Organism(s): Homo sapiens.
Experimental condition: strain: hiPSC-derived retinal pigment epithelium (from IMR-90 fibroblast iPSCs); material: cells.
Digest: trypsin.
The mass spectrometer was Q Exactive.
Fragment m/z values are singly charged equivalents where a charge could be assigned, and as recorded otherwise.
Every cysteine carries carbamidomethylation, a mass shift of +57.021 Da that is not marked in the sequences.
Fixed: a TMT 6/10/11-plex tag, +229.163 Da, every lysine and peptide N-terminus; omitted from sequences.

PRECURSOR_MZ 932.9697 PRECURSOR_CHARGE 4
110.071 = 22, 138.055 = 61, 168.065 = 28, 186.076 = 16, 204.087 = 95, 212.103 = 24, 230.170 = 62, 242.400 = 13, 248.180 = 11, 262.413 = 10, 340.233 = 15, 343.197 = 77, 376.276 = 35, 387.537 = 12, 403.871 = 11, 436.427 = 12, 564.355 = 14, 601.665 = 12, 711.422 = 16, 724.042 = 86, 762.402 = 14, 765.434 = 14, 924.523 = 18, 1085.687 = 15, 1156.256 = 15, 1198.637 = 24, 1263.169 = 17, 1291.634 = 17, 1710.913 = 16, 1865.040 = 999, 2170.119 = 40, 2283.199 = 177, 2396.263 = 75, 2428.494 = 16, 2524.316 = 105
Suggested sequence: KSEDEEDAAKDTYIIECQGIGMTNPNL
Probability correct: 60%
Other candidates: something else [40%]
Explained peaks: 230.170 -> tag ion; 343.197 -> y3; 724.042 -> b13^3+; 1198.637 -> b15^2+; 1263.169 -> b16^2+; 1291.634 -> b7; 2170.119 -> b13; 2283.199 -> b14; 2396.263 -> b15